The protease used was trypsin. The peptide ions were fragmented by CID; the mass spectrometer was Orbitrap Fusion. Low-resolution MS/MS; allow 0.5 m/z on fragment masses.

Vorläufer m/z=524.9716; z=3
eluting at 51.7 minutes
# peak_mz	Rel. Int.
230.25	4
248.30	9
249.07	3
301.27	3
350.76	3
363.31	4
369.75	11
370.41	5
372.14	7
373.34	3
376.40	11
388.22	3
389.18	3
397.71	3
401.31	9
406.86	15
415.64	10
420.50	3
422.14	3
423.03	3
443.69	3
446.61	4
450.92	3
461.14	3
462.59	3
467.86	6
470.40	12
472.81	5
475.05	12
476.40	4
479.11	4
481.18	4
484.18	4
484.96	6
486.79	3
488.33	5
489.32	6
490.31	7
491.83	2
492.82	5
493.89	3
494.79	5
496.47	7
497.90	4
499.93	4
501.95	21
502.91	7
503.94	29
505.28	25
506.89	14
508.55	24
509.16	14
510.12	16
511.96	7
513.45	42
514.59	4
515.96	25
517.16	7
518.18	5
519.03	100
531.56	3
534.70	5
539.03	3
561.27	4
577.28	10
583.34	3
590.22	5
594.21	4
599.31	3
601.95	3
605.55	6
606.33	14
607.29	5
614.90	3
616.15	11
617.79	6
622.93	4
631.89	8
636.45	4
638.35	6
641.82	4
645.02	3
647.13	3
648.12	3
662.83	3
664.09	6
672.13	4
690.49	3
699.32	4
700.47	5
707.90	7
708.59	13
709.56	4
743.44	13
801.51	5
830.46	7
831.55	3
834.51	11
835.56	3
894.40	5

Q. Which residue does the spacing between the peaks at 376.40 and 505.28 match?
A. The gap is 128.88, which matches glutamate (E), residue mass 129.04.

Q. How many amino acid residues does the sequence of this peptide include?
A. It has 10 residues.

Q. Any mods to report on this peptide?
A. Modified: yes (a TMT 6/10/11-plex tag on the N-terminus and a TMT 6/10/11-plex tag on K10).

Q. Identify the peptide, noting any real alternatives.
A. (tmt)-AIVTESHTEK(tmt) - near certain

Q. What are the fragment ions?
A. {"b1": 301.27, "y1": 376.40, "b6-H2O²⁺ or y5-H2O²⁺": 406.86, "y5²⁺ or b6²⁺": 415.64, "y2": 505.28, "b3": 513.45, "b3 M+1": 514.59, "precursor-H2O³⁺": 519.03, "y3": 606.33, "y3 M+1": 607.29, "y4 or b5": 743.44}

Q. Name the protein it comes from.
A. TBCC domain-containing protein 1 (PAPYR_1300, A0ABQ8UVI7), residues 634 to 643.

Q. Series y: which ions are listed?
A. y1, y2 and y3.